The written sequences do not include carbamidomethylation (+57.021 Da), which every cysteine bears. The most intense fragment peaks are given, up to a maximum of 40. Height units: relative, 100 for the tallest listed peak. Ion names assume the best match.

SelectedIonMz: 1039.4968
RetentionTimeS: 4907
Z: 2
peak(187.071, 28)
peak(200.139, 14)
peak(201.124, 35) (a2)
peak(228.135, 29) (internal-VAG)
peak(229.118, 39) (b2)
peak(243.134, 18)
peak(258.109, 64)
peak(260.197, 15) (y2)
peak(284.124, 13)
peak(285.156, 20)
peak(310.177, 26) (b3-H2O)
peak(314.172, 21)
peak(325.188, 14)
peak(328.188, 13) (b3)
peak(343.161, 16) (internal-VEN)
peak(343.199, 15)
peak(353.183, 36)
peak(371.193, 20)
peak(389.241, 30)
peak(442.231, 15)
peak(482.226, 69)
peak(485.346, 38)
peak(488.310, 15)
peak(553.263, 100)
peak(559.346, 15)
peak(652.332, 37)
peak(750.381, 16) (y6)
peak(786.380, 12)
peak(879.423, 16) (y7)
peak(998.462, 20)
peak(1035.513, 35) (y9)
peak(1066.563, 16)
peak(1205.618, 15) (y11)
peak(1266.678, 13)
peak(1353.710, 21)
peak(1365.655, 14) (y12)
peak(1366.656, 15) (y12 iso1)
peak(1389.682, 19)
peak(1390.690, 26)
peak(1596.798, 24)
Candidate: EVVAGQECGLGVENFNDIK
Reliability: 90%
Modified residues: only the fixed ones
Chemical formula: C88H140N24O32S
Monoisotopic mass: 2076.9786 Da
Mass error: +0.2 ppm
Matched intensity: 28%
Bond coverage: 8 of 18
Protein: Translation initiation factor IF-2 (infB, Q8R5Z1)
Measured neutral mass: 2076.979 Da

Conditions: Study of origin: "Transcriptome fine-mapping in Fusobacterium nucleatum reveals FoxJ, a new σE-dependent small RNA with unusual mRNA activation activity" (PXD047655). Sample source (organism): Fusobacterium nucleatum subsp. nucleatum ATCC 23726. Sample details: strain: ATCC 23726; material: cells; genome: NZ_CP028109.1. The digestion used trypsin. Mass spectrometer: Orbitrap Fusion. Fragmentation method: HCD.